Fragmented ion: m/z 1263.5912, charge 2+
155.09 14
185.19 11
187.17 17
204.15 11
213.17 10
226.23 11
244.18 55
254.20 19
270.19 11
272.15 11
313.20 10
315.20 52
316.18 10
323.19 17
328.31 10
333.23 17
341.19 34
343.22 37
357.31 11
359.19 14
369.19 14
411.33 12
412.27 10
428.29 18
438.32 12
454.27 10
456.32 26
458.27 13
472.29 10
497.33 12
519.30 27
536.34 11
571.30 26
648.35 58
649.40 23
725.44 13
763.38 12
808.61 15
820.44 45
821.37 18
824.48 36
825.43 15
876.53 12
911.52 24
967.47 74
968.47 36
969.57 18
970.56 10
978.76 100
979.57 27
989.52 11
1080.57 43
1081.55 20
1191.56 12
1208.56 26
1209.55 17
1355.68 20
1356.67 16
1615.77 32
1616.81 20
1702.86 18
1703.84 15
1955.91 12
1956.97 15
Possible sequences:
#1 AGDVLDPGVSPYFQIFGDEGETGR 0.99
PTMs: none
Molecular formula: C112H164N28O39
Monoisotopic mass: 2525.1710 Da
Error: -1.3 ppm
Precursor neutral mass: 2525.168 Da
What each peak is:
ion	m/z
y_18++	978.76
y_9	967.47
y_6	648.35
b_3	244.18
a_4 or y_3-H2O	315.20
y_8	820.44
y_10	1080.57
b_4	343.22
b_9	824.48
y_9 13C	968.47
y_14	1615.77
y_5	519.30
b_6	571.30
y_11	1208.56
b_5	456.32
b_10	911.52
y_6 13C	649.40
y_14 13C	1616.81
y_12	1355.68
y_10 13C	1081.55
a_5	428.29
y_15	1702.86
y_8 13C	821.37
y_3	333.23
y_11 13C	1209.55
y_12 13C	1356.67
y_14++	808.61
y_18 13C	1956.97
y_15 13C	1703.84
b_9 13C	825.43
b_8	725.44
y_18	1955.91
y_7	763.38
y_11-NH3	1191.56
b_5-H2O	438.32
b_3-H2O	226.23

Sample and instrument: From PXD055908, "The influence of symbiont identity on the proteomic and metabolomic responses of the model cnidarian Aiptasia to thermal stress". Sample from Exaiptasia diaphana. The digest was prepared with trypsin. Mass spectrometer Orbitrap Fusion Lumos, fragmentation HCD. Fragment m/z values are accurate only to about 0.5.